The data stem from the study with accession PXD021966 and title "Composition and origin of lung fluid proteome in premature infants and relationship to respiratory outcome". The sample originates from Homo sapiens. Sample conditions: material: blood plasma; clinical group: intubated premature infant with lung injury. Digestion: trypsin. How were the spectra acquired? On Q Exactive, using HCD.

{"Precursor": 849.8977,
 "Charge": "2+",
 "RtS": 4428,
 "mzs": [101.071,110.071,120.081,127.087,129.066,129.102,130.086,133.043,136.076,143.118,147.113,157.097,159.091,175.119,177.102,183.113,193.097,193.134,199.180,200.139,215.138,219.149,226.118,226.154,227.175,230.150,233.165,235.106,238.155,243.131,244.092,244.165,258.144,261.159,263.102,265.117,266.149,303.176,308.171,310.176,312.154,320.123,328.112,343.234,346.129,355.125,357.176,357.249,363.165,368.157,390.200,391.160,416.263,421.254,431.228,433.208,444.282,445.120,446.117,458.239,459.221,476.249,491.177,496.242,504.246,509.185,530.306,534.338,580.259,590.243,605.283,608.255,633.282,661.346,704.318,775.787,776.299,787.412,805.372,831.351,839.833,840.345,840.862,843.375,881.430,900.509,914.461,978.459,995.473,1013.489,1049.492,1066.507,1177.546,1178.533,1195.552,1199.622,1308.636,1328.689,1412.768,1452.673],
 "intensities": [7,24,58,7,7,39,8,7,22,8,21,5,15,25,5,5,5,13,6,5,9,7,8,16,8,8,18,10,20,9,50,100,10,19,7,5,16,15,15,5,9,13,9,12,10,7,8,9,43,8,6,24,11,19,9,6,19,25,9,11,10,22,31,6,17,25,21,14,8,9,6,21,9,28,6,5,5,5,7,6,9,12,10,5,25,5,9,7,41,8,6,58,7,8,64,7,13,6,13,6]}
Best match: AGDFLEANYM(cam)NLQR
Reliability: weak, 45%
Runners-up: none in contention
Precursor neutral mass: 1697.781 Da
Fragment annotation: {"101.071": "a2", "120.081": "F immonium", "129.066": "b2", "136.076": "Y immonium", "175.119": "y1", "244.092": "b3", "303.176": "y2", "320.123": "GDF internal", "363.165": "a4", "390.200": "FLE internal", "391.160": "b4", "416.263": "y3", "433.208": "GDFL internal", "476.249": "a5", "504.246": "b5", "530.306": "y4", "633.282": "b6", "704.318": "b7", "805.372": "y13-H2O²⁺", "881.430": "y6", "995.473": "y7", "1049.492": "y8-NH3", "1066.507": "y8", "1177.546": "y9-H2O", "1178.533": "y9-NH3", "1195.552": "y9", "1308.636": "y10"}